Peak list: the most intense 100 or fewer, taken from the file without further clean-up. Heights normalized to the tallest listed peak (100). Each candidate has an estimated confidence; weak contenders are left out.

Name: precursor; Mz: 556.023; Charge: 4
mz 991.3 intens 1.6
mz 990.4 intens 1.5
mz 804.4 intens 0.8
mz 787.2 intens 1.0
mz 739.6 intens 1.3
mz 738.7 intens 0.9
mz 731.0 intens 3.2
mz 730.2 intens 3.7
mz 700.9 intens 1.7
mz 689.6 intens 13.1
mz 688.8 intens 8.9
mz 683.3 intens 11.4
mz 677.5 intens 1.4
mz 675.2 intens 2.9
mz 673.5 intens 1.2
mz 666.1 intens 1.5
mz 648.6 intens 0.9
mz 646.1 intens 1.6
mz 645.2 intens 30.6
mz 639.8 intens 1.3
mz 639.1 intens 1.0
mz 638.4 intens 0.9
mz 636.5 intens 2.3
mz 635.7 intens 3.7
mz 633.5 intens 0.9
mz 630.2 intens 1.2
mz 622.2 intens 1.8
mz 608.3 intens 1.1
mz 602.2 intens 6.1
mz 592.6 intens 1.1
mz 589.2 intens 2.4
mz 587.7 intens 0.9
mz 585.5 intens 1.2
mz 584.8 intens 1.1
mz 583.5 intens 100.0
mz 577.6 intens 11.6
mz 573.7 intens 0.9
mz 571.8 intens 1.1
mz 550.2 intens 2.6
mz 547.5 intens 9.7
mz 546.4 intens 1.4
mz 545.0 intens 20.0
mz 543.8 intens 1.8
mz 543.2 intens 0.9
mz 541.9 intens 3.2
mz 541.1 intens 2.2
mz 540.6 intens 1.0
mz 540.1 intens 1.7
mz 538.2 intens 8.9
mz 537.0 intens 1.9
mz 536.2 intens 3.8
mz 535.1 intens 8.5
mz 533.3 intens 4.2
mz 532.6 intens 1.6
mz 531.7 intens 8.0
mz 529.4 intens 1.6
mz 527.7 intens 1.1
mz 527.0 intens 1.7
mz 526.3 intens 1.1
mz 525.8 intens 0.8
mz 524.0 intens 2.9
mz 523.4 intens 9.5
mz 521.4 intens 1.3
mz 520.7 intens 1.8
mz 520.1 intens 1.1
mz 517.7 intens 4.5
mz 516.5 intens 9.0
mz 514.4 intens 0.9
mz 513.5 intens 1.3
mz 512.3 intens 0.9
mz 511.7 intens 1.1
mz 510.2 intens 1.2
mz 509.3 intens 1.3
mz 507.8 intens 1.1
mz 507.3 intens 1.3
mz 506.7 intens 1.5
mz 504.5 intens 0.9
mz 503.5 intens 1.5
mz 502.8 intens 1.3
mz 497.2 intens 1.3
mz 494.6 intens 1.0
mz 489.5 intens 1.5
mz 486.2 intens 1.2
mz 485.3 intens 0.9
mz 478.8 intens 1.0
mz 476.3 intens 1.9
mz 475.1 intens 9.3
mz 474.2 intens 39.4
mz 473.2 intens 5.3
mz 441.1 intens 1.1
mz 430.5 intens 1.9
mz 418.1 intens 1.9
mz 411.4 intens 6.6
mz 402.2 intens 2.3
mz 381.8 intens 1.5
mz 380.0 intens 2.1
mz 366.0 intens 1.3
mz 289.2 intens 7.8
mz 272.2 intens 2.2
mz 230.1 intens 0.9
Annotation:
mz,ion
289.2,y2 +NR
547.5,y4 +EE
675.2,y5 +Q
545.0,y11+++
583.5,y12+++ +D
474.2,b2 +(tmt)-ED
589.2,b3 +D
516.5,b9+++
683.3,b13+++
272.2,y2-NH3
577.6,y12-H2O+++ or y12-NH3+++
645.2,b7++ or b12+++
475.1,b2 iso1
Peptide call: (tmt)-EDDRK(tmt)EGEEQEENR (confident)
Formula: C83[13C]8H147N25[15N]2O37
Monoisotopic mass: 2220.0660 Da
Explained intensity: 56%

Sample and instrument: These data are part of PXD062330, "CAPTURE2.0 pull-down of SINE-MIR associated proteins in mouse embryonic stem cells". Sampled organism(s): Mus musculus. Sample details: strain: embryonic stem cells; material: cells; extract: CAPTURE2.0 biotin pull-down (biotinylated dCas9 with MIR-targeting sgRNAs). For digestion, trypsin was used. For these measurements the instrument was Orbitrap Eclipse and fragmentation was done by CID. MS2 resolution: low (0.5 m/z tolerance).